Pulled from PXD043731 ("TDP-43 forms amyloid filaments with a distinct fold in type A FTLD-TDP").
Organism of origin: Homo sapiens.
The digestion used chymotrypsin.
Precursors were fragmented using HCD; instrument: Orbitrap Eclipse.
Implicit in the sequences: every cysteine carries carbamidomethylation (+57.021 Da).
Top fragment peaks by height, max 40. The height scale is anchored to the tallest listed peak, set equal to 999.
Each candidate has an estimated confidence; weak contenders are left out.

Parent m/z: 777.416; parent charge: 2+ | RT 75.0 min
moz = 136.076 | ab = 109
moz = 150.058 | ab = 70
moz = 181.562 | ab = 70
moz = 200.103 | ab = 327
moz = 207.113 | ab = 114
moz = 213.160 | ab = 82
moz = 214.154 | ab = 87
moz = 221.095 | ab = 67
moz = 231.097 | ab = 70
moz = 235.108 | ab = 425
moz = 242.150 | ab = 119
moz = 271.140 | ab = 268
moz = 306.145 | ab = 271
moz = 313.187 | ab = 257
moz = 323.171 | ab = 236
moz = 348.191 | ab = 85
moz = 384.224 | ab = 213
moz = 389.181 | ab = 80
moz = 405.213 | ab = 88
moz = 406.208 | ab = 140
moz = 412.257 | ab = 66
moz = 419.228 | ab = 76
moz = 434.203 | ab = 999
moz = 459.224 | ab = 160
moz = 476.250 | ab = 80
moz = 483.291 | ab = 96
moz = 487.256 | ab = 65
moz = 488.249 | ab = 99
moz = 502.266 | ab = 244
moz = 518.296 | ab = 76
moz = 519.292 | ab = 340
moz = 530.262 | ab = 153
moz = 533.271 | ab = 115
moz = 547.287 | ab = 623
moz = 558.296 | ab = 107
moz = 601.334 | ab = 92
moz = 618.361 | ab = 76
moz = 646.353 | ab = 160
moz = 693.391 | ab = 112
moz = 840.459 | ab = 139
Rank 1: AYVAAAVLCYINLL
Estimated confidence: 0.45
Next best: none in contention
Explained peaks: 547.29 (b6), 235.11 (b2), 519.29 (a6), 313.19 (VAAA internal), 646.35 (b7), 242.15 (VAA internal), 207.11 (a2), 136.08 (imm(Y)), 405.21 (b4), 476.25 (b5), 618.36 (a7)